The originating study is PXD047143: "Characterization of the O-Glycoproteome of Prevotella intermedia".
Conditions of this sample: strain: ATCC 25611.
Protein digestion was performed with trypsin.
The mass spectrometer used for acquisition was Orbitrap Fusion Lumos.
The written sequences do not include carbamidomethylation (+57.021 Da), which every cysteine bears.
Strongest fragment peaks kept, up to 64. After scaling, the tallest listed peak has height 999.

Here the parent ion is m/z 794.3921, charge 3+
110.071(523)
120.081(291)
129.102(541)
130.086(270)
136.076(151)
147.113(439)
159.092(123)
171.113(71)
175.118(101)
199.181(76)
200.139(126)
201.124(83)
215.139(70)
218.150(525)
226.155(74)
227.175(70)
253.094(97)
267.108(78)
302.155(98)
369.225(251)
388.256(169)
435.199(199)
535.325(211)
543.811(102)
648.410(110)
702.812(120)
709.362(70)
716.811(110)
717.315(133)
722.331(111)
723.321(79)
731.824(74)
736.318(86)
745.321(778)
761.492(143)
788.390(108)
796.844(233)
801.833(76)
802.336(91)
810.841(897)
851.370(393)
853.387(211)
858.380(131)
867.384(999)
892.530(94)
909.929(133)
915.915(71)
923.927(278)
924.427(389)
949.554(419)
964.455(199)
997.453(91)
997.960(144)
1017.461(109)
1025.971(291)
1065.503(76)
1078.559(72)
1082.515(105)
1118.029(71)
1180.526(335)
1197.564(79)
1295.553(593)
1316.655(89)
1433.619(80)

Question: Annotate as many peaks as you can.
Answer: 110.071: imm H; 120.081: imm F; 129.102: y1-H2O; 130.086: y1-NH3; 136.076: imm Y; 147.113: y1; 159.092: imm W; 171.113: int. GI; 199.181: int. LI-CO; 200.139: y2-H2O; 201.124: y2-NH3; 215.139: int. LT; 218.150: y2; 227.175: int. LI; 253.094: int. DH; 302.155: int. GML; 388.256: y4; 435.199: b3; 535.325: y5; 543.811: y10++; 648.410: y6; 709.362: y13++; 716.811: b11++; 717.315: b11++ iso1; 722.331: b5; 736.318: b12-H2O++; 745.321: b12++; 761.492: y7; 788.390: p-H2O+++; 801.833: b13-H2O++; 802.336: b13-NH3++; 810.841: b13++; 851.370: b6; 858.380: b14-H2O++; 867.384: b14++; 892.530: y8; 923.927: b15++; 924.427: b15++ iso1; 949.554: y9; 964.455: b7; 997.453: b16++; 997.960: b16++ iso1; 1017.461: b17-NH3++; 1025.971: b17++; 1065.503: b8; 1082.515: b18++; 1118.029: b19++; 1180.526: b9; 1295.553: b10

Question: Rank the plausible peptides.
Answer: RYDTWELTDDHGMLIFGIAK 0.99

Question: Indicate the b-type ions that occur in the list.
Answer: b3, b5, b6, b7, b8, b9, b10, b11, b12, b13, b14, b15, b16, b17, b18 and b19.

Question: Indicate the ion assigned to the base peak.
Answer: That peak, m/z 867.384, is b14++: the first 14 residues (RYDTWELTDDHGML), charge 2+.